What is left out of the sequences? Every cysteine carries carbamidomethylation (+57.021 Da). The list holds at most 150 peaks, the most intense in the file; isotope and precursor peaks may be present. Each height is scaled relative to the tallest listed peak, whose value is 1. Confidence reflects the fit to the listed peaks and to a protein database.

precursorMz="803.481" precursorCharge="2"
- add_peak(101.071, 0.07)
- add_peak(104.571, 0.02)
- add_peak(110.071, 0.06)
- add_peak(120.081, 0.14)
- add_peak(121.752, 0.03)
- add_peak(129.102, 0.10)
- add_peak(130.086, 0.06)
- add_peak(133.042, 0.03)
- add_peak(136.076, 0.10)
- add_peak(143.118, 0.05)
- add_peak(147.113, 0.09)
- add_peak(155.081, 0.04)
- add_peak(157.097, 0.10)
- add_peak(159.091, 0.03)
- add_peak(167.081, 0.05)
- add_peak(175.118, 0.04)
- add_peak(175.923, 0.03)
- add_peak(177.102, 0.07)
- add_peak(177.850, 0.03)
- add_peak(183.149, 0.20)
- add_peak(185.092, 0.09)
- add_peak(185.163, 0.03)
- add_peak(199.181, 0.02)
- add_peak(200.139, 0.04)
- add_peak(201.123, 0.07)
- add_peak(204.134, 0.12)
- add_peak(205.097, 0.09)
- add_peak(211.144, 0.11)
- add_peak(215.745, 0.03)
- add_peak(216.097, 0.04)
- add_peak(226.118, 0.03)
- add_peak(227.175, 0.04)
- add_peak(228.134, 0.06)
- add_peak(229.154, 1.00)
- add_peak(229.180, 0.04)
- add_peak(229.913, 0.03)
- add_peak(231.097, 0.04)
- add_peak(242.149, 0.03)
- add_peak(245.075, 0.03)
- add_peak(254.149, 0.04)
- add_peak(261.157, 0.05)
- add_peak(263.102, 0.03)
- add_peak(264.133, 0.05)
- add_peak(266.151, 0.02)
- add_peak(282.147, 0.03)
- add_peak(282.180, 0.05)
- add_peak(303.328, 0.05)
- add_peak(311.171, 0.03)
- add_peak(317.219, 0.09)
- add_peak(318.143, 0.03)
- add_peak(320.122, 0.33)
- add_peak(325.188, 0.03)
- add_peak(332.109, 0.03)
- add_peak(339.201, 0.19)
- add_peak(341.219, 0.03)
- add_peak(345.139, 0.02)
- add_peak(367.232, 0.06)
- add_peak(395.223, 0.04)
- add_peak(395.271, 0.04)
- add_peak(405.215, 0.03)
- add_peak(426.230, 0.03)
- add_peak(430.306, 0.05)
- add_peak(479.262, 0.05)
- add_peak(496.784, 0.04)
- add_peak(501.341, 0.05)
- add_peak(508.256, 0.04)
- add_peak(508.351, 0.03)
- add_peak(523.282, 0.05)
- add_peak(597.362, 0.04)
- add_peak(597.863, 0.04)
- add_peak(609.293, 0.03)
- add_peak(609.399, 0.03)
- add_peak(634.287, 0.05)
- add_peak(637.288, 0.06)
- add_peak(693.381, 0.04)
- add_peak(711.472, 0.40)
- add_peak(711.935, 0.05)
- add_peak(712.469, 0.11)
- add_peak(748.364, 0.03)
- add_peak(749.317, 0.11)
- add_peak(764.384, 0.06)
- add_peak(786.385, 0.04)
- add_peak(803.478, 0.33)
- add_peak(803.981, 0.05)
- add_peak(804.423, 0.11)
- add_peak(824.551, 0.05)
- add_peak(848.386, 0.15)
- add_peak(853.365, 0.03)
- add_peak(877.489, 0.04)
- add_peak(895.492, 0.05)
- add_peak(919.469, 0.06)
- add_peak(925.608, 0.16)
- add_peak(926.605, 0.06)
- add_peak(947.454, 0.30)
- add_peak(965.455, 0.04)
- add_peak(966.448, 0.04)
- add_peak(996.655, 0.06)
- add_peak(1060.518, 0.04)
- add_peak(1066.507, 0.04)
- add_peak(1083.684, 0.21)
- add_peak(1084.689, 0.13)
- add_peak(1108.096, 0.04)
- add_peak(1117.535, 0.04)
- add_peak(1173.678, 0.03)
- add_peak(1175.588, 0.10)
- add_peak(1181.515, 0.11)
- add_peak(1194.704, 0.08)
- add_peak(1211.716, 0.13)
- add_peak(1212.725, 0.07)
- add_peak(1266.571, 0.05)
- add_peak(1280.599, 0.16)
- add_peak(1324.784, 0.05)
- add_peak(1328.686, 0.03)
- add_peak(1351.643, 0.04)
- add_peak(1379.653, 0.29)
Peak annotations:
147.11,y1 +K
204.13,y2 +G
317.22,y3 +L
430.31,y4 +L
501.34,y5 +A
711.47,y7 +PI
824.55,y8 +I
925.61,y9 +T
996.66,y10 +A
1083.68,y11 +S
1211.72,y12 +Q
185.09,b2 +PS
282.15,b3 +P
395.22,b4 +I
523.28,b5 +Q
895.49,b9
129.10,y1-H2O
130.09,y1-NH3
1194.70,y12-NH3
597.36,y12-H2O++
597.86,y12-NH3++
167.08,b2-H2O
264.13,b3-H2O
764.38,b8-H2O
877.49,b9-H2O
157.10,a2
254.15,a3
367.23,a4
803.48,precursor++
282.18,internal PIA
339.20,internal PIQ
508.35,internal PIALL
101.07,imm(Q)
712.47,y7 M+1
803.98,precursor++ M+1
926.61,y9 M+1
1084.69,y11 M+1
1212.73,y12 M+1
Candidate: PSPIQSATIPIALLGK, almost certain
Mods: none
Elemental formula: C74H128N18O21
Calculated monoisotopic mass: 1604.9501 Da
Intensity explained: 38%
Backbone bonds with an ion: 13 of 15
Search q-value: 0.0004
Neutral mass: 1604.947 Da

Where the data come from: Proteins were proteolysed with trypsin. MS/MS fragmentation: HCD.